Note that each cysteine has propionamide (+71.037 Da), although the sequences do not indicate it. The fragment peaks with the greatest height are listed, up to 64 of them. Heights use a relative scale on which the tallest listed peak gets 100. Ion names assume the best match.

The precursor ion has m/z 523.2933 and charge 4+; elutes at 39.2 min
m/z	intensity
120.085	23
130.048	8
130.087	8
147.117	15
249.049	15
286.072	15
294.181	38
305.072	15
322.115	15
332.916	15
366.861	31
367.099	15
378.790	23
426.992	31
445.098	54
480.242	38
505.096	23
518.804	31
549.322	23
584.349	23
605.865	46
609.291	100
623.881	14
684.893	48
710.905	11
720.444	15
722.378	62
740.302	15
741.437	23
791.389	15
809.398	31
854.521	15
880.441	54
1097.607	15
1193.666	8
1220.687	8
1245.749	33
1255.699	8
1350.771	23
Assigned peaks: 130.087 y1-NH3, 294.181 y2, 480.242 y4, 549.322 b10^2, 584.349 b5, 605.865 b11^2, 609.291 y5, 684.893 b13^2, 722.378 y6, 741.437 b14^2, 791.389 y7-H2O, 809.398 y7, 880.441 y8, 1193.666 b11-NH3, 1350.771 b13-H2O
Leading candidate: RGIEKLSIEALASLEGEFK
Chance of being right: 0.90
Mods: none
Theoretical neutral mass: 2089.1419 Da
Intensity explained: 54%
Bonds covered: 8 of 18
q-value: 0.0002

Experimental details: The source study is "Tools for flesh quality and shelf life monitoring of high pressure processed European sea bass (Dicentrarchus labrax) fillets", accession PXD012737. The sample derives from Dicentrarchus labrax. Recorded for this sample: run type: pooled QC. Digest: trypsin. Which instrument? TripleTOF 5600.